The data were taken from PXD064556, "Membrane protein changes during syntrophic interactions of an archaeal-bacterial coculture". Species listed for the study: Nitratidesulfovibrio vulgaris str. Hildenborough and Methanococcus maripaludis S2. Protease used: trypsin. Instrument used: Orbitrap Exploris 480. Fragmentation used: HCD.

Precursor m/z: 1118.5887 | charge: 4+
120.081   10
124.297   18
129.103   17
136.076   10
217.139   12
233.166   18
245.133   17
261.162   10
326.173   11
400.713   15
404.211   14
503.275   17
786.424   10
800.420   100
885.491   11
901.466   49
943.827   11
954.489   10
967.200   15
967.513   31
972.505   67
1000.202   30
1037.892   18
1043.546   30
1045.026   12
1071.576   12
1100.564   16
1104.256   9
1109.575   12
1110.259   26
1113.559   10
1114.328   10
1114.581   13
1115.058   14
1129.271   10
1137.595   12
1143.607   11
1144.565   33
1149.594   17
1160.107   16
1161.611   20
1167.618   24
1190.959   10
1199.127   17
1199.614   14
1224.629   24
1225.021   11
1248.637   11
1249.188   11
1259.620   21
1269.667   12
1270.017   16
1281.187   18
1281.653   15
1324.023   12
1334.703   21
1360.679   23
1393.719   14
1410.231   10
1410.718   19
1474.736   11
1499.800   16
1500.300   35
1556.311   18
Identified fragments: y3 404.211; y7 800.420; y7++ 400.713; y8 901.466; y9 972.505; y10 1043.546; y12 1259.620; y13 1360.679; y21++ 1114.581; b2 261.162; b26++ 1499.800; b26+++ 1000.202; b27+++ 1037.892; b28+++ 1071.576; b30+++ 1143.607; b32+++ 1190.959; b33+++ 1224.629; y1-H2O 129.103; y9-H2O 954.489; a2 233.166; prec-NH3++++ 1114.328; Imm-F 120.081; Imm-Y 136.076; b26++ 13C 1500.300
Candidate: LFNQYSVTIHKLVEQEKDAREALDAVLTDTAATPEAVEQK
ID confidence: 0.90
Monoisotopic mass: 4470.2918 Da
Precursor mass error: +7.6 ppm
Matched intensity: 48%
Organism: Nitratidesulfovibrio vulgaris
Measured neutral mass: 4470.326 Da
Order not fixed by the main ion series: L1-F2, N3-A19, R20-V26, D29-T30, P34-V37, E38-K40